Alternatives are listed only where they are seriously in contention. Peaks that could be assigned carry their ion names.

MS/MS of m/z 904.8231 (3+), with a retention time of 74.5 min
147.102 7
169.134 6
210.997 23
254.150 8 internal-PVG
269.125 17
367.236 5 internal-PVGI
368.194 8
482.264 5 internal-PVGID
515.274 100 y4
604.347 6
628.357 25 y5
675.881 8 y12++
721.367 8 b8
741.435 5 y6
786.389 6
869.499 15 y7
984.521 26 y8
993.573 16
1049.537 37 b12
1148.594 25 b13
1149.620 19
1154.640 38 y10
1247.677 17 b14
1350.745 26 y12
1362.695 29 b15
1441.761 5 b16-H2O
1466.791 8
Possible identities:
* GGEVGAHILSGAVVDPVGIDQLLPGWR [90%]
Modified residues: none
Formula: C122H194N34O36
Monoisotopic mass: 2711.4395 Da
Precursor error: +2.9 ppm
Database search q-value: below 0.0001
Source protein: Electron transfer flavoprotein-ubiquinone oxidoreductase (BruAb1_0640, Q57EB9)
Residues: 48-74
Taxon: Brucella abortus
Neutral mass: 2711.447 Da
Stretches of unproven order: G1-I8, L9-A12, P16-V17, G18-I19, P24-R27

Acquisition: The biological material was derived from Brucella abortus. Brucella abortus was exposed for 3 h to seven single stresses (serum, nutrient starvation, acid/heat/salt/osmotic, peroxide/nitric oxide, oxygen deficiency, iron limitation, polymyxin B) and a combined multi-stress, then compared with a control grown in tryptic soy broth. Label-free proteomics quantified the proteome changes, with two biological and two technical replicates per condition. Recorded for this sample: strain: 104-M; material: cells. The proteins had been digested by trypsin. Acquisition instrument: Q Exactive.